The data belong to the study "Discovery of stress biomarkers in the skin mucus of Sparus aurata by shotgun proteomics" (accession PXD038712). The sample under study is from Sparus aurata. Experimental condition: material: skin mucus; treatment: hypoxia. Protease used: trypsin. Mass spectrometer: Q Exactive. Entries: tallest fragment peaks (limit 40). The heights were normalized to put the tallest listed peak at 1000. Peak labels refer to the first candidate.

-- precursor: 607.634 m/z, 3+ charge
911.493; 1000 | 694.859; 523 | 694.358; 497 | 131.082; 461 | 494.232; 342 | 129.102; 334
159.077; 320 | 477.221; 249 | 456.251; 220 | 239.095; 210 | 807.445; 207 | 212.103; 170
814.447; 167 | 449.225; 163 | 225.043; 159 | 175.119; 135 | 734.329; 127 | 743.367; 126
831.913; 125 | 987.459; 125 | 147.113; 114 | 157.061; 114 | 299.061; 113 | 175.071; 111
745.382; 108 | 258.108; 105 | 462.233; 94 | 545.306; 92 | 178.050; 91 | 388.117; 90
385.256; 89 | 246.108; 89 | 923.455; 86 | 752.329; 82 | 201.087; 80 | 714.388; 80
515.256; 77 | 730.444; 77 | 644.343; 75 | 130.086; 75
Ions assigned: [(175.119, "y(1) +R"), (545.306, "y(5)"), (814.447, "y(8) +PTA"), (911.493, "y(9) +P"), (456.251, "y(9)^2"), (694.358, "y(14)^2"), (831.913, "y(17)^2 +SST"), (159.077, "b(2) +SA"), (246.108, "b(3) +S"), (131.082, "a(2)"), (157.061, "int SS-18"), (175.071, "int SS"), (212.103, "int PN"), (477.221, "int PNAGH"), (694.859, "y(14)^2 M+1")]
Shortlist:
1) SASSTPNAGHPPTAPTTAR, probability 90%
Modifications: none; Calculated mass: 1819.8813 Da; Bonds covered: 7 of 18; Precursor neutral mass: 1819.880 Da; Stretches of unproven order: S1-A2, S4-T5, P6-H10, P12-A14, P15-A18